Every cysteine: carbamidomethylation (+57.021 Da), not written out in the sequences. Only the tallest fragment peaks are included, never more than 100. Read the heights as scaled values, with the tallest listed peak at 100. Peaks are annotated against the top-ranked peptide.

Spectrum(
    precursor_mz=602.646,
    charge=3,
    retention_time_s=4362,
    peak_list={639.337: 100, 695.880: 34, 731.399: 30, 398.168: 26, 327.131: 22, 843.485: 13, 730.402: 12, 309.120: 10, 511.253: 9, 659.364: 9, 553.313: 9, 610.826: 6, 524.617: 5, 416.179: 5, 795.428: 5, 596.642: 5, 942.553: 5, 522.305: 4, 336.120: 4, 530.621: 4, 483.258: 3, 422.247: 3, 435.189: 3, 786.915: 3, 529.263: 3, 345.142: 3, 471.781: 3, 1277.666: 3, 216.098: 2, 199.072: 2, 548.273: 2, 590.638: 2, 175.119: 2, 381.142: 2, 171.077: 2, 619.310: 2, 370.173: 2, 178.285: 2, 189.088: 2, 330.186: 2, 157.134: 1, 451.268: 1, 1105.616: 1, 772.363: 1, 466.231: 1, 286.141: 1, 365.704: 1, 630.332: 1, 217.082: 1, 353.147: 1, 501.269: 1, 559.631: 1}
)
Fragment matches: 175.119: y1 | 451.268: y3 | 522.305: y4 | 659.364: y5 | 330.186: y5²⁺ | 730.402: y6 | 365.704: y6²⁺ | 843.485: y7 | 422.247: y7²⁺ | 942.553: y8 | 471.781: y8²⁺ | 1105.616: y9 | 553.313: y9²⁺ | 610.826: y10²⁺ | 1277.666: y11 | 639.337: y11²⁺ | 695.880: y12²⁺ | 731.399: y13²⁺ | 795.428: y14²⁺ | 530.621: y14³⁺ | 559.631: y15³⁺ | 217.082: b2 | 345.142: b3 | 416.179: b4 | 529.263: b5 | 630.332: y11-H2O²⁺ | 786.915: y14-NH3²⁺ | 199.072: b2-H2O | 327.131: b3-H2O | 398.168: b4-H2O | 511.253: b5-H2O | 189.088: a2 | 501.269: a5 | 596.642: precursor-H2O³⁺ | 216.098: internal SQ | 286.141: internal IGD | 336.120: internal GDY | 435.189: internal GDYV
Candidate: ESQAIGDYVLAHAYLR (confidence 0.99)
Mods: none
Matched intensity: 90%
Backbone bonds with an ion: 14 of 15
Species: Escherichia coli

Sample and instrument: The biological material was derived from Escherichia coli. Experimental condition: fraction: peptide SEC fraction 10. The proteins were cleaved with trypsin. These are HCD spectra acquired on Orbitrap Fusion Lumos.